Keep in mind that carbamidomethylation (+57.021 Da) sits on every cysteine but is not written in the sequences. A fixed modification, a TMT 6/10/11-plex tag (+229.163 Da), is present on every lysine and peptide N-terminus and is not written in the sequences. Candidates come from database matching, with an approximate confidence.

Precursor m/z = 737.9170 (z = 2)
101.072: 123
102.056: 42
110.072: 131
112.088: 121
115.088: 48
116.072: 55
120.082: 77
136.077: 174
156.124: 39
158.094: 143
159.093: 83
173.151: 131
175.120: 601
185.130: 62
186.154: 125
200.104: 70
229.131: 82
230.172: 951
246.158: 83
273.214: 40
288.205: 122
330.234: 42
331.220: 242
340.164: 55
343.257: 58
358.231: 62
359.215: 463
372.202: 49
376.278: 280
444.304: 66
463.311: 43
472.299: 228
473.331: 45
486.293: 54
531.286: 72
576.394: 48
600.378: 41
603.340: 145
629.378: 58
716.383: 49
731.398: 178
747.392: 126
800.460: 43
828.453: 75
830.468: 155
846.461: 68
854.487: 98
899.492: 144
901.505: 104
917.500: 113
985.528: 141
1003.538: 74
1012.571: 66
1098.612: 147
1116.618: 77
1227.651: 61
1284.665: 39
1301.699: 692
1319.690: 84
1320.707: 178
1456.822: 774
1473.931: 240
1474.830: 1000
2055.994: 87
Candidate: EIM[Oxidation]QVALAQAR (confidence 99%)
PTMs: oxidation on M3 | Molecular formula: C60[13C]4H112N17[15N]O19S | Calculated mass: 1473.8176 Da | Backbone bonds with an ion: 7 of 10 | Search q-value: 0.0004 | Protein match: Polyribonucleotide nucleotidyltransferase (pnp, Q0KCT4) | Position in protein: 519-529 | Neutral mass: 1473.819 Da
Marked peaks: 101.07 immonium Q | 102.06 immonium E | 112.09 immonium R-17 | 158.09 y_1-17 | 175.12 y_1 | 229.13 y_2-17 | 230.17 tag ion | 246.16 y_2 | 331.22 a_1 | 359.22 b_1 | 444.30 a_2 | 472.30 b_2 | 629.38 y_6 | 747.39 b_4 | 828.45 b_5-18 | 846.46 b_5 | 899.49 b_6-18 | 917.50 b_6 | 1003.54 y_9 | 1012.57 b_7-18 | 1116.62 y_10 | 1474.83 parent

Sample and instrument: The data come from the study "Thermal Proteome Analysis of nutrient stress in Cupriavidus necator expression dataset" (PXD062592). The origin of the sample is Cupriavidus necator H16. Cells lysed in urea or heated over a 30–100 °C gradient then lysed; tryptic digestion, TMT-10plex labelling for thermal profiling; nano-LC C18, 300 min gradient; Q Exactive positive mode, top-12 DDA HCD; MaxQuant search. Conditions of this sample: strain: H16; material: cells. Digestion of the proteins employed trypsin. The measurements were made on Q Exactive. Charge deconvolution was applied to those fragments whose charge was readable.